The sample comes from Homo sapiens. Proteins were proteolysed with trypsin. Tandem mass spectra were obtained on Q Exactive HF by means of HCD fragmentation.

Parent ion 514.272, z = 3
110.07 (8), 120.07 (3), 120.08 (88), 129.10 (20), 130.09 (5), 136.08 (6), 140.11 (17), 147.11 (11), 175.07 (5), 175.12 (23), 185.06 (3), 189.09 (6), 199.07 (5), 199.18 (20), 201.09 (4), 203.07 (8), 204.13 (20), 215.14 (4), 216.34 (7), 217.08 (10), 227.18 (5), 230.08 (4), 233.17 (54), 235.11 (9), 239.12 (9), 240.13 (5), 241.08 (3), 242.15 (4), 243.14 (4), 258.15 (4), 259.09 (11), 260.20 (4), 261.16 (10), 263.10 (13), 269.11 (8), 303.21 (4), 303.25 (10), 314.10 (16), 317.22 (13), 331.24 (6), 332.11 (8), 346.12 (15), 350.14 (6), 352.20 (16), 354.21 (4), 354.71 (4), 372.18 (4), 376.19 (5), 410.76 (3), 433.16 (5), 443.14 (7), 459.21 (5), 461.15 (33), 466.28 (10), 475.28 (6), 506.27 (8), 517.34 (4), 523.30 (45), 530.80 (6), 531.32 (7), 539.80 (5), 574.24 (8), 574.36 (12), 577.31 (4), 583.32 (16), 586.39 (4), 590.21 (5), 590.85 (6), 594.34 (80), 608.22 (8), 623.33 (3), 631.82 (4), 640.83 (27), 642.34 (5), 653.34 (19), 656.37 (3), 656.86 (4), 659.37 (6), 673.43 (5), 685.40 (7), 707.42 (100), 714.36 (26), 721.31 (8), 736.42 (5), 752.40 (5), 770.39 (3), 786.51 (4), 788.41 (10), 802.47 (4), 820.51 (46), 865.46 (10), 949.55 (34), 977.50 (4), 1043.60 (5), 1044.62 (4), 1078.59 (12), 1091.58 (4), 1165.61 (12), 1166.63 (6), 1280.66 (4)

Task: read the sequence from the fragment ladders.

The precursor, m/z 514.272 with charge state 3+, has neutral mass 1539.794 Da.

y ions in order from the C-terminus, measured from water plus a proton (19.018):
y1 175.12: +156.10 = R
y2 303.21: +128.09 = K
y3 466.28: +163.07 = Y
y4 523.30: +57.02 = G
y5 594.34: +71.04 = A
y6 707.42: +113.08 = L/I
y7 820.51: +113.09 = L/I
y8 949.55: +129.04 = E
y9 1078.59: +129.04 = E
y10 1165.61: +87.02 = S
From the last y ion up to MH+: 375.19 = a gap of unknown composition

b series, read from the N-terminus, starting from a proton (1.007):
b2 261.16: +260.15 = possibly F + L/I (order not shown)
b3 376.19: +115.03 = D
b? 721.31: +345.12 = a gap of unknown composition

From these steps alone: [260.15]DSEELLAGYKR. Read L as L or I.

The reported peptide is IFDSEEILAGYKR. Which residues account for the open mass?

The gap of 260.15 is IF, calculated 260.152.
The peptide's calculated mass is 1539.793 Da.

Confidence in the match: 0.99
Annotation:
120.08 → immonium F
136.08 → immonium Y
175.07 → int DS-CO
175.12 → y1
185.06 → int DS-H2O
189.09 → int SE-CO
199.07 → int SE-H2O
199.18 → int IL-CO
203.07 → int DS
215.14 → int EI-CO
217.08 → int SE
227.18 → int IL
233.17 → a2
235.11 → int FD-CO
241.08 → int EE-H2O
242.15 → int LAG
243.14 → int EI
259.09 → int EE
261.16 → b2
263.10 → int FD
303.21 → y2
314.10 → int DSE-H2O
332.11 → int DSE
346.12 → int SEE
350.14 → int FDS
354.21 → y6++
372.18 → int EEI
376.19 → b3
410.76 → y7++
459.21 → int SEEI
461.15 → int DSEE
466.28 → y3
475.28 → y8++
506.27 → y4-NH3
523.30 → y4
530.80 → y9-H2O++
539.80 → y9++
577.31 → y5-NH3
583.32 → y10++
594.34 → y5
631.82 → y11-H2O++
640.83 → y11++
707.42 → y6
714.36 → y12++
721.31 → b6
820.51 → y7
949.55 → y8
1078.59 → y9
1165.61 → y10